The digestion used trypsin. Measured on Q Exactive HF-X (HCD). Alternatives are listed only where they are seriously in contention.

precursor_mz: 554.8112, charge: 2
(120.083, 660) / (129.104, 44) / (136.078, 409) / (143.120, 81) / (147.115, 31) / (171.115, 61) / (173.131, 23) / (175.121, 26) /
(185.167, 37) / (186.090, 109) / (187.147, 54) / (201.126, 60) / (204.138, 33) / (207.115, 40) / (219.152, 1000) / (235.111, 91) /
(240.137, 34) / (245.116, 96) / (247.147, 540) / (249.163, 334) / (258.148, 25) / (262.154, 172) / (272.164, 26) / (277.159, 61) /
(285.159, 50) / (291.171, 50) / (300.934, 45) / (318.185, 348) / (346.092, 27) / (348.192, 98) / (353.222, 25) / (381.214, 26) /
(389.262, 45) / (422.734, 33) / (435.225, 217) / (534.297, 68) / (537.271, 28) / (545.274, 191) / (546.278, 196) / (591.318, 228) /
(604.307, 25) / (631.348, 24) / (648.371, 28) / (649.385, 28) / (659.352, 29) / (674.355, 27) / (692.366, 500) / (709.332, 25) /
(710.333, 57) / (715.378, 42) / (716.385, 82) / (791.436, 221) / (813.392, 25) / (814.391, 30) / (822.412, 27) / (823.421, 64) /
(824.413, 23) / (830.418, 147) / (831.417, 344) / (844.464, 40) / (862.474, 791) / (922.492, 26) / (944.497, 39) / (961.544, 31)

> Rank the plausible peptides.
#1 FVAVTGVSGSGK: 0.99

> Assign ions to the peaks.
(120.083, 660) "F immonium" / (129.104, 44) "y1-H2O" / (136.078, 409) "unknown" / (143.120, 81) "int. VA-CO" / (147.115, 31) "y1" / (171.115, 61) "int. VA" / (173.131, 23) "int. VT-CO" / (175.121, 26) "unknown" /
(185.167, 37) "unknown" / (186.090, 109) "unknown" / (187.147, 54) "unknown" / (201.126, 60) "int. VT" / (204.138, 33) "y2" / (207.115, 40) "unknown" / (219.152, 1000) "a2" / (235.111, 91) "unknown" /
(240.137, 34) "int. VTG-H2O" / (245.116, 96) "unknown" / (247.147, 540) "b2" / (249.163, 334) "unknown" / (258.148, 25) "int. VTG" / (262.154, 172) "unknown" / (272.164, 26) "int. AVT" / (277.159, 61) "unknown" /
(285.159, 50) "unknown" / (291.171, 50) "y3" / (300.934, 45) "unknown" / (318.185, 348) "b3" / (346.092, 27) "unknown" / (348.192, 98) "y4" / (353.222, 25) "unknown" / (381.214, 26) "unknown" /
(389.262, 45) "unknown" / (422.734, 33) "y10-H2O^2" / (435.225, 217) "y5" / (534.297, 68) "y6" / (537.271, 28) "unknown" / (545.274, 191) "unknown" / (546.278, 196) "unknown" / (591.318, 228) "y7" /
(604.307, 25) "unknown" / (631.348, 24) "unknown" / (648.371, 28) "unknown" / (649.385, 28) "unknown" / (659.352, 29) "unknown" / (674.355, 27) "y8-H2O" / (692.366, 500) "y8" / (709.332, 25) "unknown" /
(710.333, 57) "unknown" / (715.378, 42) "unknown" / (716.385, 82) "unknown" / (791.436, 221) "y9" / (813.392, 25) "unknown" / (814.391, 30) "unknown" / (822.412, 27) "unknown" / (823.421, 64) "unknown" /
(824.413, 23) "unknown" / (830.418, 147) "unknown" / (831.417, 344) "unknown" / (844.464, 40) "y10-H2O" / (862.474, 791) "y10" / (922.492, 26) "unknown" / (944.497, 39) "b11-H2O" / (961.544, 31) "y11"

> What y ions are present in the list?
y1, y2, y3, y4, y5, y6, y7, y8, y9, y10 and y11.

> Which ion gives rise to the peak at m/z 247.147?
The ion b2 gives the peak at m/z 247.147; it corresponds to the first 2 residues (FV), charge 1+.

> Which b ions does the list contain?
b2 and b3.